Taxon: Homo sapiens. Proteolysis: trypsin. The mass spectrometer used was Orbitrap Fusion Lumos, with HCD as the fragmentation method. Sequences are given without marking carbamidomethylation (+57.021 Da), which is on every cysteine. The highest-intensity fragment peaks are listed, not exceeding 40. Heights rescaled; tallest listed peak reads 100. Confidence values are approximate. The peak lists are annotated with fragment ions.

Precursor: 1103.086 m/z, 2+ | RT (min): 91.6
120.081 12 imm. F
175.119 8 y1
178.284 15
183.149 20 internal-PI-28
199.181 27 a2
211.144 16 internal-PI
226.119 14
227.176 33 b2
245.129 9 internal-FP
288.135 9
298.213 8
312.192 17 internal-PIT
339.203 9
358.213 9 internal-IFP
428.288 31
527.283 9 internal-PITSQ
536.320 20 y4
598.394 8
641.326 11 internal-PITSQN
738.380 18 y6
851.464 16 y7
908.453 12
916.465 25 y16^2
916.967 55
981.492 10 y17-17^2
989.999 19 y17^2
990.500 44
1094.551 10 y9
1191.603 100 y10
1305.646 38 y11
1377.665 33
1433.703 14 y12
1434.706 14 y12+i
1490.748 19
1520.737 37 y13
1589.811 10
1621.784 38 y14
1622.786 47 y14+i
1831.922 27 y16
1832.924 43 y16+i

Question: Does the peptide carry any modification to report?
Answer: No, none.

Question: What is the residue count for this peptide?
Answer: 19 residues.

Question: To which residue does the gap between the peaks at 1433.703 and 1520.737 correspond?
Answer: Gap: 87.034 | Match: serine (S) | Residue mass: 87.032

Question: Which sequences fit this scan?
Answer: LIFPITSQNPNELSDFTLR
Certainty: 0.99
Also possible: none

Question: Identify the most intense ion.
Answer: m/z 1191.603 is due to y10, that is, the last 10 residues (PNELSDFTLR), charge 1+.

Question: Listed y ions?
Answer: y1, y4, y6, y7, y9, y10, y11, y12, y13, y14, y16 and y17.